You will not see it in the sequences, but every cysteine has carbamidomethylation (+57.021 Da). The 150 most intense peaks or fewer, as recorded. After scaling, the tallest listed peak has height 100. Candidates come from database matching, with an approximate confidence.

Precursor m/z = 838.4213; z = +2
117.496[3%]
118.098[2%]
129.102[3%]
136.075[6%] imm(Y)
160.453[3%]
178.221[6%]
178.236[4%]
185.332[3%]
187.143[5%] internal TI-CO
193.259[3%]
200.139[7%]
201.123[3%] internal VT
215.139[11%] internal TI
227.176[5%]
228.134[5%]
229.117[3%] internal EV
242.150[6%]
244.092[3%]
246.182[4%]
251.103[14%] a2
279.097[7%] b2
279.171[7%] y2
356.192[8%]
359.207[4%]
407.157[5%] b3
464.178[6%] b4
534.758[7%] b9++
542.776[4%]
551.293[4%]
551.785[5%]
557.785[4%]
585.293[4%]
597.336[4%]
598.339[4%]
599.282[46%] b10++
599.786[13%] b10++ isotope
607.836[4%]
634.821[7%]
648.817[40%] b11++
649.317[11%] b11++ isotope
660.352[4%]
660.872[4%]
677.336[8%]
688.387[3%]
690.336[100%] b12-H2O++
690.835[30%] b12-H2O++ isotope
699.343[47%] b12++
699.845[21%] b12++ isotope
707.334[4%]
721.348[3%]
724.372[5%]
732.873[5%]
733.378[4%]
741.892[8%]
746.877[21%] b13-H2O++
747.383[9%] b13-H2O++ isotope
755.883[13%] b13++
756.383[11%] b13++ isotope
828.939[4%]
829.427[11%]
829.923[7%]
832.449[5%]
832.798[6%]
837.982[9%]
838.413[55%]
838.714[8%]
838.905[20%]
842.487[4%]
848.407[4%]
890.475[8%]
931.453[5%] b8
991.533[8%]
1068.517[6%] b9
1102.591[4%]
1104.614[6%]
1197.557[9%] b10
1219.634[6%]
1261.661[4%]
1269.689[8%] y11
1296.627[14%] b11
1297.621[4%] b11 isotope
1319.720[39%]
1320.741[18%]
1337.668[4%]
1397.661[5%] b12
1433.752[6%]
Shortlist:
* DYQGPLKEHEVTIF	99%
Calculated mass: 1674.8253 Da
Precursor error: +1.6 ppm
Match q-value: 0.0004
Source protein: ATP-citrate synthase (Acly, Q91V92)
Taxon: Mus musculus
Peptide ends: one end was not made by the enzyme

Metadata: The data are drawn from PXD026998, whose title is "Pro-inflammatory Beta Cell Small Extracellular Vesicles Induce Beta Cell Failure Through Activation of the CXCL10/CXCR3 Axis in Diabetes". The biological source of the sample is Mus musculus. Conditions of this sample: strain: MIN6; material: small extracellular vesicles from beta cells. Protease used: trypsin. Instrument: Orbitrap Fusion Lumos; fragmentation: HCD.